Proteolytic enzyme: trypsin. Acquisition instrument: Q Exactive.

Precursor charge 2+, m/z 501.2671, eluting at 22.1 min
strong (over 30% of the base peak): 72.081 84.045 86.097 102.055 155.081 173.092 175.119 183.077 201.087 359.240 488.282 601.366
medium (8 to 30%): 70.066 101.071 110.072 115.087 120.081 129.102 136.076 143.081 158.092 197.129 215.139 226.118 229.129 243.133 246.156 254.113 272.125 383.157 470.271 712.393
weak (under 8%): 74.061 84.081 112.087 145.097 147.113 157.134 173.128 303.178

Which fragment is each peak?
{"175.12": "y1 +R", "246.16": "y2 +A", "359.24": "y3 +L", "488.28": "y4 +E", "601.37": "y5 +I", "201.09": "b2 +EA", "272.13": "b3 +A", "158.09": "y1-NH3", "229.13": "y2-NH3", "470.27": "y4-H2O", "712.39": "y6-H2O", "183.08": "b2-H2O", "254.11": "b3-H2O", "383.16": "b4-H2O", "102.06": "a1", "173.09": "a2", "115.09": "int(AA-CO)", "143.08": "int(AA)", "215.14": "int(EI-CO)", "243.13": "int(EI)", "84.05": "immonium E-H2O", "86.10": "immonium L/I", "112.09": "immonium R-NH3"}

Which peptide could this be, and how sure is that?
1) EAAEIELAR	0.99

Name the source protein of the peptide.
Glycine--tRNA ligase beta subunit (glyS, Q8ZL96, Salmonella typhimurium), residues 608 to 616; the same sequence is also encoded elsewhere (other genes: 2).